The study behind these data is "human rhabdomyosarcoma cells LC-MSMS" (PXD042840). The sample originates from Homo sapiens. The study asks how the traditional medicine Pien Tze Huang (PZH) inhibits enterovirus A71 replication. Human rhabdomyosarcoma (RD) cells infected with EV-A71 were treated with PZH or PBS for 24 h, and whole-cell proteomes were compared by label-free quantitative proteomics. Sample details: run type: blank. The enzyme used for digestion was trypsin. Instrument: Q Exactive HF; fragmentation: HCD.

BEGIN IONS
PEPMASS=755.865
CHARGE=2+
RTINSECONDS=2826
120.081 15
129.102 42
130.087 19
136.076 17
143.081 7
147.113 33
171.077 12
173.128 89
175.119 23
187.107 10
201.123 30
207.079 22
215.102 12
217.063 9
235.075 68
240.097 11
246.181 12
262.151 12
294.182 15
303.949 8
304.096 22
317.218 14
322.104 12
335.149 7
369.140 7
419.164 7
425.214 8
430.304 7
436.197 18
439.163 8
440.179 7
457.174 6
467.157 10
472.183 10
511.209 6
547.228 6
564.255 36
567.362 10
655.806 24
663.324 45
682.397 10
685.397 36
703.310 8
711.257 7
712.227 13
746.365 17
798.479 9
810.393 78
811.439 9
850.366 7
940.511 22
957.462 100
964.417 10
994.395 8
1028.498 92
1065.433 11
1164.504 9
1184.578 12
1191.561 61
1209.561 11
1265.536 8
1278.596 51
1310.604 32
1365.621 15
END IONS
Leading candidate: SLTN[Ammonia-loss]DWEDHLAVK - moderate, 70%; none of these - very low, 30%
Observed mass: 1509.715 Da
Marked peaks: 129.102 (y1-H2O+), 130.087 (y1-NH3+), 147.113 (y1+), 173.128 (a2+), 201.123 (b2+), 246.181 (y2+), 317.218 (y3+), 430.304 (y4+), 567.362 (y5+), 655.806 (y11++), 682.397 (y6+), 811.439 (y7+), 1191.561 (y10-H2O+), 1209.561 (y10+), 1265.536 (b11+), 1310.604 (y11+)